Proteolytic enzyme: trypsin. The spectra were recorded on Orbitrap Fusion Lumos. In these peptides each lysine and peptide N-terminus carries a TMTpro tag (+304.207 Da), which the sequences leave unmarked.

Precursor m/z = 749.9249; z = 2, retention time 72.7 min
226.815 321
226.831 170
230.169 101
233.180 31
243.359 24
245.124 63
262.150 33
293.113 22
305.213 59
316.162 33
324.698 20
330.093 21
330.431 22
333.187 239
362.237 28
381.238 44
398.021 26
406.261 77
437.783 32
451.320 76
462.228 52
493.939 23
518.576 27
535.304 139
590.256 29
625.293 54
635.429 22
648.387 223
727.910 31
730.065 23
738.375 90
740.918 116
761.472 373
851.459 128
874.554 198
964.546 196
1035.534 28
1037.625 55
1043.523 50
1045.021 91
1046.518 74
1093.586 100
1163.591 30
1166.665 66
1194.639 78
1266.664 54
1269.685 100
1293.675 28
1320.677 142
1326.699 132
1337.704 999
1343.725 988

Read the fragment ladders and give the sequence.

Precursor record: m/z 749.9249 | charge 2+ | neutral mass 1497.835 Da.

Take water plus a proton (19.018) as the start and read the y series from the C-terminus:
y2 262.150: +243.132 = a gap that fits R + S (order open)
y3 333.187: +71.037 = A
y4 462.228: +129.041 = E
y5 625.293: +163.065 = Y
y6 738.375: +113.082 = L/I
y7 851.459: +113.084 = L/I
y8 964.546: +113.087 = L/I
y9 1093.586: +129.040 = E
End of the y ladder to MH+: 405.26 = T with the terminal +304.21

b series (read from the N-terminus; start 1.007, a proton):
b1 406.261: +405.254 = T with the terminal +304.21
b2 535.304: +129.043 = E
b3 648.387: +113.083 = L/I
b4 761.472: +113.085 = L/I
b5 874.554: +113.082 = L/I
b6 1037.625: +163.071 = Y
b7 1166.665: +129.040 = E
From the last b ion to the whole peptide (MH+ - H2O): 314.17 = an unassigned stretch

Putting the steps together: TELLLYEA[243.132]. This is not a full sequence. L stands for leucine or isoleucine, which have the same mass.

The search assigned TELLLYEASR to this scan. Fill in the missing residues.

243.132 = SR (calculated 243.133)
Its calculated mass is 1497.836 Da, and the precursor gives 1497.835.

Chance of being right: 99%
Assigned peaks:
245.12	y2-17
262.15	y2
305.21	whole tag
316.16	y3-17
333.19	y3
406.26	b1
462.23	y4
535.30	b2
625.29	y5
648.39	b3
738.38	y6
740.92	precursor-18^2
761.47	b4
851.46	y7
874.55	b5
964.55	y8
1037.63	b6
1093.59	y9
1166.67	b7